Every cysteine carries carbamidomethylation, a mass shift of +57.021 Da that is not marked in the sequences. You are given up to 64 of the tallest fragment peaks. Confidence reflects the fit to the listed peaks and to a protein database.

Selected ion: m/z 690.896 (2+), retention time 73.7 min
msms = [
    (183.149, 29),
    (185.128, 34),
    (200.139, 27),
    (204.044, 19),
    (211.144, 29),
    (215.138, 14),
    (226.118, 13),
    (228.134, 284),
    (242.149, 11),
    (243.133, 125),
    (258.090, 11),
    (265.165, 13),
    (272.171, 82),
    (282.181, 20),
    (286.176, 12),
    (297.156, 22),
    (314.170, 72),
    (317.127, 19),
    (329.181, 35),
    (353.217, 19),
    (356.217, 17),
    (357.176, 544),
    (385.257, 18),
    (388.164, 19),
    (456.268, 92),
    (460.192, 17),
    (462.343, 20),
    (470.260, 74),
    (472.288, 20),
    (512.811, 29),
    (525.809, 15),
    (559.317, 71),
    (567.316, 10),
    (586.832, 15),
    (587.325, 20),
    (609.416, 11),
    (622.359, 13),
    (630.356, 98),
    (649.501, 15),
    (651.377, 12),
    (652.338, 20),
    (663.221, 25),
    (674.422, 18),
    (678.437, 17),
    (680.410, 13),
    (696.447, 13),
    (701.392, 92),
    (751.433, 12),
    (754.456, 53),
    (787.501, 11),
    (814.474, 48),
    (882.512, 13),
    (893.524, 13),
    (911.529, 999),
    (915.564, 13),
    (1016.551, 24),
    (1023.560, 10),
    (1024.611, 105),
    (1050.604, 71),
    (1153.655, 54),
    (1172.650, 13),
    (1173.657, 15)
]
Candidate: (carb)-ALELPLAASSIPR - almost certain
Modified residues: carbamylation on the N-terminus; Molecular formula: C61H105N17O19; Monoisotopic mass: 1379.7773 Da; Bond coverage: 10 of 12; Protein: Microtubule-associated protein 1S (MAP1S, Q66K74); Location: 623-635
Interpreted peaks: 272.17 = y2 +PR, 385.26 = y3 +I, 472.29 = y4 +S, 559.32 = y5 +S, 630.36 = y6 +A, 701.39 = y7 +A, 814.47 = y8 +L, 911.53 = y9 +P, 456.27 = y9 2+, 1024.61 = y10 +L, 512.81 = y10 2+, 1153.66 = y11 +E, 228.13 = b2 +(carb)-AL, 357.18 = b3 +E, 470.26 = b4 +L, 567.32 = b5 +P, 751.43 = b7 +LA, 893.52 = y9-H2O, 200.14 = a2, 329.18 = a3, 183.15 = LP-CO internal, 185.13 = LA internal, 211.14 = LP internal, 215.14 = LE-CO internal, 243.13 = LE internal, 282.18 = PLA internal, 353.22 = PLAA internal, 356.22 = LEL internal

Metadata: The specimen is from Homo sapiens. Conditions of this sample: strain: BT-474; material: cultured breast cancer cells; extract: full proteome, hydrophilic strong anion exchange fractionation; fraction: 4. Peptides were generated by digestion with trypsin. Fragmentation technique: HCD.